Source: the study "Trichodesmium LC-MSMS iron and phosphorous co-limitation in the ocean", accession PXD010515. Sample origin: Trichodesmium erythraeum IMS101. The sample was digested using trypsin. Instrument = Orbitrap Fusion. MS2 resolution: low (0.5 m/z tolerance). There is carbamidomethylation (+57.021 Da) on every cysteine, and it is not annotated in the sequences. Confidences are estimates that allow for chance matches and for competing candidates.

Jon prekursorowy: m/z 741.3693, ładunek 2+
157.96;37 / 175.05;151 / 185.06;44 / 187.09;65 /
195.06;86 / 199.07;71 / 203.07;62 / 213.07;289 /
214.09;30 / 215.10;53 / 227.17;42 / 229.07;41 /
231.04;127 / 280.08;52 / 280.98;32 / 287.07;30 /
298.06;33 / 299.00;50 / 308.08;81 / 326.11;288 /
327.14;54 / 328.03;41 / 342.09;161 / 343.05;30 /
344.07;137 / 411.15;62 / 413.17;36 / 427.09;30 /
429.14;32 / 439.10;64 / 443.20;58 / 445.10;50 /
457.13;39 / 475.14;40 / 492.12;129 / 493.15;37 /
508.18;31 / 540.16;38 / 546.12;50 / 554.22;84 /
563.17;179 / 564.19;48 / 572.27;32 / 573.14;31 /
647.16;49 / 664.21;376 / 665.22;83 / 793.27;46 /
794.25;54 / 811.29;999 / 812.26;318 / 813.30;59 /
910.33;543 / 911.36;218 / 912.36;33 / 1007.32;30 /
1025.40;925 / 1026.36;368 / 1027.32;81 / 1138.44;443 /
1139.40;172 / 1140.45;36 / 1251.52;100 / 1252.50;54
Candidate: ETLLDVFTAGMER
Posterior probability: 99%
Modifications: none; Explained intensity: 81%; Bonds covered: 9 of 12; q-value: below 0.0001; Organism: Trichodesmium erythraeum; Precursor neutral mass: 1480.724 Da
Annotation:
ion	m/z
y1	175.05
y4	492.12
y5	563.17
y6	664.21
y7	811.29
y8	910.33
y9	1025.40
y10	1138.44
y11	1251.52
b2	231.04
b3	344.07
b4	457.13
b5	572.27
y1-17	157.96
y2-17	287.07
y4-17	475.14
y5-17	546.12
y6-17	647.16
y7-18	793.27
y7-17	794.25
y9-18	1007.32
b2-18	213.07
b3-18	326.11
b4-18	439.10
b5-18	554.22
a2	203.07
a4	429.14
y4+i	493.15
y5+i	564.19
y6+i	665.22
y7+i	812.26
y8+i	911.36
y9+i	1026.36
y10+i	1139.40
y11+i	1252.50